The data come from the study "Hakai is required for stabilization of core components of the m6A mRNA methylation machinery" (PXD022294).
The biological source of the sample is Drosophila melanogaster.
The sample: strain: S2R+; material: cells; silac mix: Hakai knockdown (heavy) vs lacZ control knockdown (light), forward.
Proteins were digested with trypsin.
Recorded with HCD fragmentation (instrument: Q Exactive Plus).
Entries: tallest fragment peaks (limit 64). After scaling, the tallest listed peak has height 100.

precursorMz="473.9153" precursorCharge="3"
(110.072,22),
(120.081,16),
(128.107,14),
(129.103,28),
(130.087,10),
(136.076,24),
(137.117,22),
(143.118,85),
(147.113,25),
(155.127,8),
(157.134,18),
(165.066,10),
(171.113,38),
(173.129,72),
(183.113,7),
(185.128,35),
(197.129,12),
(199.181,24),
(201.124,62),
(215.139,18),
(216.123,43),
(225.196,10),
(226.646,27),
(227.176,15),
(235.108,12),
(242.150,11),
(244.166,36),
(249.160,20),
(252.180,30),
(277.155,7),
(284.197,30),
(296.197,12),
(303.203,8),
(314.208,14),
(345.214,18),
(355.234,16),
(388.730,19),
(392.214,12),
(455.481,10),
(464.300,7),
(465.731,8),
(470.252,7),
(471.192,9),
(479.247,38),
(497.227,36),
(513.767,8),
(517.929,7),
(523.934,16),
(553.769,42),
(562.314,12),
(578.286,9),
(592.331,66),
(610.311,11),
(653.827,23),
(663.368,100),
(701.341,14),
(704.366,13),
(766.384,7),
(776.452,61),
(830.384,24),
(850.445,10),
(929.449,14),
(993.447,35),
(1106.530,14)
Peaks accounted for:
y1: 147.113
y3: 303.203
y6: 701.341
y7: 830.384
y8: 993.447
y8(2+): 497.227
y9: 1106.530
y9(2+): 553.769
y10(2+): 610.311
y11(2+): 653.827
b2: 201.124
b3: 314.208
y1-H2O: 129.103
y1-NH3: 130.087
y7-CH4SO: 766.384
y8-CH4SO: 929.449
b2-H2O: 183.113
b3-H2O: 296.197
a2: 173.129
H immonium: 110.072
Y immonium: 136.076
Putative peptide: ISILYENM[Oxidation]HGVK, probability 99%
Bond coverage: 8 of 11
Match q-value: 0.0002
From protein: Dynein light intermediate chain (Dlic, Q9VZ20)
Protein positions: 315-326
Protein's organism: Drosophila melanogaster
Neutral mass: 1418.724 Da
Stretches of unproven order: N7-H9, G10-V11